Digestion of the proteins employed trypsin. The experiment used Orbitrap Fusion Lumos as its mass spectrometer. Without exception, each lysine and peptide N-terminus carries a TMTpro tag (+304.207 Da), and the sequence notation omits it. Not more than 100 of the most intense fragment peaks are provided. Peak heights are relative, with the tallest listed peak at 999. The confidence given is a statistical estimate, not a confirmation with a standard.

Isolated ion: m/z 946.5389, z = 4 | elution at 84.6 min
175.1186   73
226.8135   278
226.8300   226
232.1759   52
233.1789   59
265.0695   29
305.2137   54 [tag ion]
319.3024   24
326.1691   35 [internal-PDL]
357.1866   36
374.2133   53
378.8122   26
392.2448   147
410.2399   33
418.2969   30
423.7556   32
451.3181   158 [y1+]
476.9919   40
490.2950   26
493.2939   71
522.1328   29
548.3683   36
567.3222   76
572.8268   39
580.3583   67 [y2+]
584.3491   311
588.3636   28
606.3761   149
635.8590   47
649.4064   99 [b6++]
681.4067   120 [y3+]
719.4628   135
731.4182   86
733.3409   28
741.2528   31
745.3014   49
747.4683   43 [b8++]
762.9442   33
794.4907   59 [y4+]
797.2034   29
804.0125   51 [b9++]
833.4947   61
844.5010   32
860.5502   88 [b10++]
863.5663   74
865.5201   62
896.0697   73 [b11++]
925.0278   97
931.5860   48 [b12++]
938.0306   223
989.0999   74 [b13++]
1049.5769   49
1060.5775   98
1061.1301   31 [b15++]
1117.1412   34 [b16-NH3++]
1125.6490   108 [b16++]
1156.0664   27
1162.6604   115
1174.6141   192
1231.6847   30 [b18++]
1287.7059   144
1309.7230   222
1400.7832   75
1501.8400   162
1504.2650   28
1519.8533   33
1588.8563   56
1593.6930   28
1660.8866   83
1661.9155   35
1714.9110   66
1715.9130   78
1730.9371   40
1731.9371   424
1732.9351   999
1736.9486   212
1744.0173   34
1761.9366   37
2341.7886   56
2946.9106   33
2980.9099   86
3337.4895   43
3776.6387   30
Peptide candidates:
1) YGLNIKPVILAADGSEPDLSQQALTEK (firm)
Formula: C151[13C]21H283N35[15N]6O52
Calculated monoisotopic mass: 3782.1287 Da
Explained intensity: 16%
Bonds covered: 14 of 26
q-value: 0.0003
Order not fixed by the main ion series: Y1-K6, P7-V8, G14-S15, P17-D18, L19-A23